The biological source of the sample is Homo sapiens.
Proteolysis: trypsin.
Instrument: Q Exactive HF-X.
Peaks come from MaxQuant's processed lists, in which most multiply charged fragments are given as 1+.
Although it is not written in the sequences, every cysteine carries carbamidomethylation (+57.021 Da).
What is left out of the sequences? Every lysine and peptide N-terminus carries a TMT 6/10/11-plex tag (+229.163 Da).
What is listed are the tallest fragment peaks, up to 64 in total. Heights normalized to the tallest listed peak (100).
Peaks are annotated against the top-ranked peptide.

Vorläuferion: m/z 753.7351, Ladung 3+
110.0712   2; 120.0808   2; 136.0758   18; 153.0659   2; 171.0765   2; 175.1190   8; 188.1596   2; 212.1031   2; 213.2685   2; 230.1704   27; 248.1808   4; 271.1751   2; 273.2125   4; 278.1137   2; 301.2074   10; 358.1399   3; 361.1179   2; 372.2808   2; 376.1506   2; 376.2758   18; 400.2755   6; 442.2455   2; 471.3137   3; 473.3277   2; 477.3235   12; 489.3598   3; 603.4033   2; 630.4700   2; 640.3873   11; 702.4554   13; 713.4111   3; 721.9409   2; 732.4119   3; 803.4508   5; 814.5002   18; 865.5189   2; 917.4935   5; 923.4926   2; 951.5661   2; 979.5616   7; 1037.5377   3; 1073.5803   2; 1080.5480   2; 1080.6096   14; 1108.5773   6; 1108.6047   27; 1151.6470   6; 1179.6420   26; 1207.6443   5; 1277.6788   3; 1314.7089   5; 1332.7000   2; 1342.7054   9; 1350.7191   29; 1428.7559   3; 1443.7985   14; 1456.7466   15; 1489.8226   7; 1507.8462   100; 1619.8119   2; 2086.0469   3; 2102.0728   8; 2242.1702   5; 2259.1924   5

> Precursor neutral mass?
Take the m/z, subtract 1.00728, multiply what remains by 3, and you get 2258.183 Da.

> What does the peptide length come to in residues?
Number of residues: 12.

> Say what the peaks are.
376.2758 = y1+; 477.3235 = y2+; 640.3873 = y3+; 803.4508 = y4+; 917.4935 = y5+; 1080.5480 = y6+; 702.4554 = b2+; 865.5189 = b3+; 979.5616 = b4+; 1108.6047 = b5+; 1179.6420 = b6+; 1342.7054 = b7+; 1456.7466 = b8+; 1619.8119 = b9+; 951.5661 = a4+; 1080.6096 = a5+; 1151.6470 = a6+; 1314.7089 = a7+; 1428.7559 = a8+; 2259.1924 = precursor+; 136.0758 = Imm-Y; 230.1704 = cleaved tag

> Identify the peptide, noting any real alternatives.
KDYNEAYNYYTK
P(correct): 99%

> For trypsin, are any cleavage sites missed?
1, after K1.

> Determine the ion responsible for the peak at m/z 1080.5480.
The ion y6+ gives the peak at m/z 1080.5480; it corresponds to the last 6 residues (YNYYTK), charge 1+.

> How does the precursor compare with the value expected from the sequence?
The m/z should be 753.7349 in theory, so the error is +0.3 ppm.

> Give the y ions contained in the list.
y1, y2, y3, y4, y5 and y6.